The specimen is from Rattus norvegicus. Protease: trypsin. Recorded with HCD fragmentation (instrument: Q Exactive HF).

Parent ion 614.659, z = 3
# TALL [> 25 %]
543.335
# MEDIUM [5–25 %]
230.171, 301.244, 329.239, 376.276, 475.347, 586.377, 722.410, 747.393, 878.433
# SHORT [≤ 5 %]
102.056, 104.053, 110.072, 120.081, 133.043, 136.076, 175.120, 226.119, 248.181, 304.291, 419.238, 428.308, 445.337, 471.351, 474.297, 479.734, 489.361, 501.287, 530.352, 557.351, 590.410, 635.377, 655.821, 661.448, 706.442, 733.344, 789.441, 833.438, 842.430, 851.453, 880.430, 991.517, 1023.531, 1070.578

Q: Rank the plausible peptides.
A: (+229.16)-LMASDMIESC(+57.02)VK(+229.16)
P(correct): 99%

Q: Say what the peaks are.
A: 376.276 y1+, 475.347 y2+, 635.377 y3+, 722.410 y4+, 851.453 y5+, 474.297 b2+, 747.393 b5+, 878.433 b6+, 991.517 b7+, 833.438 y5-H2O+, 102.056 imm. E, 104.053 imm. M, 133.043 imm. C(cam), 230.171 intact tag

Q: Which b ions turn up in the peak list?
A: b2, b5, b6 and b7.

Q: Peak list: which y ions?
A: y1, y2, y3, y4 and y5.

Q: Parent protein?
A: Calcium-dependent secretion activator 1 (Cadps, Q62717), residues 1034 to 1045.

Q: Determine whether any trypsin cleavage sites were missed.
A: The peptide contains none.